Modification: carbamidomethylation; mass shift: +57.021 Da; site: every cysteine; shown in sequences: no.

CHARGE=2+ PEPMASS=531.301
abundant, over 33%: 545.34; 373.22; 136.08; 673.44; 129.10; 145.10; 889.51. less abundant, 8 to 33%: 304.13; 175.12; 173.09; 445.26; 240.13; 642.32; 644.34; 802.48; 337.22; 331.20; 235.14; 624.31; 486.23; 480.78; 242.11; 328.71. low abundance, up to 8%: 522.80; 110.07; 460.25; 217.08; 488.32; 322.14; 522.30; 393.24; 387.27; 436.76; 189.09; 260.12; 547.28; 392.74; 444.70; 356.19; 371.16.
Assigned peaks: 145.10 = a2 | 173.09 = b2 | 175.12 = y1 | 189.09 = SE-CO internal | 217.08 = SE internal | 242.11 = b3-H2O | 260.12 = b3 | 328.71 = y6-NH3++ | 337.22 = y6++ | 371.16 = b4-H2O | 387.27 = y3 | 392.74 = y7-H2O++ | 445.26 = y8++ | 480.78 = y9++ | 488.32 = y4 | 522.30 = p-H2O++ | 522.80 = p-H2O++ M+1 | 545.34 = y5 | 673.44 = y6 | 802.48 = y7 | 889.51 = y8
Possible sequences:
- TASEKGTVIR (0.99)
Explained intensity: 54%
Backbone bonds with an ion: 8 of 9
Precursor neutral mass: 1060.587 Da
Stretches of unproven order: V8-I9

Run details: Sample species: Homo sapiens. Fragmentation = HCD.